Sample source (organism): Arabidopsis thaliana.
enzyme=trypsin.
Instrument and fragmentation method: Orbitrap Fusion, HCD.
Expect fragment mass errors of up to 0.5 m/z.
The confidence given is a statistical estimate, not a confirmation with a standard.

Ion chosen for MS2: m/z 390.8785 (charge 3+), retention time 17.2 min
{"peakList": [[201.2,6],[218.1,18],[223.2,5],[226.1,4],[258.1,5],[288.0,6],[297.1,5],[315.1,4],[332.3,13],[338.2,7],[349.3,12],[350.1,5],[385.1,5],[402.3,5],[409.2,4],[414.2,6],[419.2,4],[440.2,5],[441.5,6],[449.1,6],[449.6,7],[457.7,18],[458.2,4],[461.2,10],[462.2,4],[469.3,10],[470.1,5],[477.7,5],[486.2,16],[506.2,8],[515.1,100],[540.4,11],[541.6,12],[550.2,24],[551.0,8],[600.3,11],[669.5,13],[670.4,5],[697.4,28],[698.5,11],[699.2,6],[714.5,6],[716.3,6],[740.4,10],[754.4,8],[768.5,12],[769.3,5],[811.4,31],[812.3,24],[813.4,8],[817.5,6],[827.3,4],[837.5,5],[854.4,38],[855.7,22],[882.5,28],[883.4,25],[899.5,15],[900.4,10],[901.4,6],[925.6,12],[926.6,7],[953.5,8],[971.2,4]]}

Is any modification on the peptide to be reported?
Nope.

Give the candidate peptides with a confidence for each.
AAGGPTRVENAK 99%

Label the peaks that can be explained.
218.1 [y2 +AK], 332.3 [y3 +N], 461.2 [y4 +E], 716.3 [y6 +RV], 817.5 [y7 +T], 409.2 [y7++], 457.7 [y8++ +P], 486.2 [y9++ +G], 515.1 [y10++ +G], 550.2 [y11++ +A], 953.5 [b10]

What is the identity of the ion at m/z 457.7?
m/z 457.7 is identified as y8++, representing the last 8 residues (PTRVENAK), charge 2+.

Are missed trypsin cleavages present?
Count: 1. Location: after R7.